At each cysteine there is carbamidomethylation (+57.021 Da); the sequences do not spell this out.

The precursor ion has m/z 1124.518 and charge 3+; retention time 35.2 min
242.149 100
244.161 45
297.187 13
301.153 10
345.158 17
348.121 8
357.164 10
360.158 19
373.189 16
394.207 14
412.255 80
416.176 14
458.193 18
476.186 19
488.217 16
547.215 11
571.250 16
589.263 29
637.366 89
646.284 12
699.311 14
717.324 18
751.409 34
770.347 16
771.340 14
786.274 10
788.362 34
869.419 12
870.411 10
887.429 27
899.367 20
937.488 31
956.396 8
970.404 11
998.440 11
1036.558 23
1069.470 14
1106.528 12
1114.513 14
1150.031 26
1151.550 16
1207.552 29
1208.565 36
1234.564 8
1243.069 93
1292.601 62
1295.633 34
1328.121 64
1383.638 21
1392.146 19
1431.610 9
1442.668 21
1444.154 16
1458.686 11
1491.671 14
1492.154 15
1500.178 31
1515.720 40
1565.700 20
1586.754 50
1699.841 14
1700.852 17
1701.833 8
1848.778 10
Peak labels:
- 242.149: b3
- 1243.069: y24 2+
- 637.366: y6
- 412.255: y4
- 1328.121: y26 2+
- 1292.601: y25 2+
- 1586.754: y15
- 244.161: y2
- 1515.720: y14
- 788.362: b8
- 1295.633: y12
- 751.409: y7
- 1500.178: y29 2+
- 937.488: y8
- 589.263: b6
- 1207.552: y23 2+
- 887.429: b9
- 1150.031: y22 2+
- 1036.558: y9
- 1383.638: y27-NH3 2+
- 1442.668: y28 2+
- 1565.700: y30 2+
- 360.158: int IMD
- 1392.146: y27 2+
- 717.324: b7
- 1700.852: y16 iso1
- 571.250: b6-H2O
- 373.189: b4
- 770.347: b8-H2O
- 488.217: b5
- 1114.513: y21 2+
- 416.176: int DTQA
- 1699.841: y16
- 699.311: b7-H2O
- 771.340: b8-NH3
- 1491.671: y29-NH3 2+
- 394.207: int PQPA
- 869.419: b9-H2O
- 1458.686: y13
- 870.411: b9-NH3
- 301.153: int TQA
- 348.121: int MDT
Best candidate: GAIMDTQAVADACSSGHIAGYSGDVWNPQPAPK
Estimated confidence: 0.99
Other possibilities: none found
Modified residues: only the fixed ones | Elemental formula: C144H219N41O49S2 | Theoretical neutral mass: 3370.5347 Da | Protein: Formate dehydrogenase, mitochondrial (GSMUA_204030.1, A0A804I759) | Residues: 290-322 | Stretches of unproven order: G1-I3, C13-H17, S22-D24, P28-Q29, P30-A31, P32-K33

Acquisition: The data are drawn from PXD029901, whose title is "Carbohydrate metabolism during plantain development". Taxon: Musa AAB Group. Sample conditions: material: fruit pulp; extract: phenol extraction, ammonium acetate precipitation, tryptic digest. Proteolysis was carried out with trypsin. Tandem mass spectra were obtained on Q Exactive.